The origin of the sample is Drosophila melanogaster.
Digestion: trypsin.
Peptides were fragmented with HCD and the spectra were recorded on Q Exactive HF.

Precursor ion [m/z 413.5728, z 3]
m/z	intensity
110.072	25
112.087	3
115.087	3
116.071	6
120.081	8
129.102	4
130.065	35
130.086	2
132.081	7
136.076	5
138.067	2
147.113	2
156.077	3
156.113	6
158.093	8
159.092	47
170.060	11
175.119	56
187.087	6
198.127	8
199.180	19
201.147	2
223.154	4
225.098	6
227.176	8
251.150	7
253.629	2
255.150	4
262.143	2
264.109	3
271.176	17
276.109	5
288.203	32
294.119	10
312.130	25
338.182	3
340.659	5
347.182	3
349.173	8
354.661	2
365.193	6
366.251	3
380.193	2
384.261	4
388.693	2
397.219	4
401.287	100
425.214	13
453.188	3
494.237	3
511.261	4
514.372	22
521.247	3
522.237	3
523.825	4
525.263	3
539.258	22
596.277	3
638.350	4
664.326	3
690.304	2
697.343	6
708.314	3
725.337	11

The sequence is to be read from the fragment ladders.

Precursor m/z = 413.5728, charge = 3+, neutral mass = 1237.697 Da.

y series, read from the C-terminus, starting from water plus a proton (19.018):
y1 175.119: +156.101 = R
y2 288.203: +113.084 = L/I
y3 401.287: +113.084 = L/I
y4 514.372: +113.085 = L/I
Gap from the last y ion to MH+: 724.33 = a gap (residues unknown)

From a start of one proton (1.007), the b ions read from the N-terminal end:
b 312.130: +311.123 = a gap (residues unknown)
b 425.214: +113.084 = L/I
b 539.258: +114.044 = N
b 725.337: +186.079 = W

That gives (311.123 Da)LNWLLLR; these steps do not settle the rest. L is written for L/I.

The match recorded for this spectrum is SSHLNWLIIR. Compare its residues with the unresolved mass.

SSH accounts for the 311.123 gap (calc. 311.123).
Its calculated mass is 1237.693 Da, and the precursor gives 1237.697.

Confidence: 99%
Peaks accounted for: 110.072 is H immonium, 112.087 is R-NH3 immonium, 158.093 is y1-NH3, 159.092 is W immonium, 175.119 is y1, 199.180 is int(LI-CO), 201.147 is y3 2+, 223.154 is int(HL-CO), 225.098 is int(SH), 227.176 is int(LI), 251.150 is int(HL), 271.176 is y2-NH3, 288.203 is y2, 294.119 is b3-H2O, 312.130 is b3, 338.182 is int(SHL), 354.661 is b6-NH3 2+, 365.193 is int(HLN), 384.261 is y3-NH3, 397.219 is a4, 401.287 is y3, 425.214 is b4, 511.261 is a5, 514.372 is y4, 521.247 is b5-H2O, 539.258 is b5, 697.343 is a6, 708.314 is b6-NH3, 725.337 is b6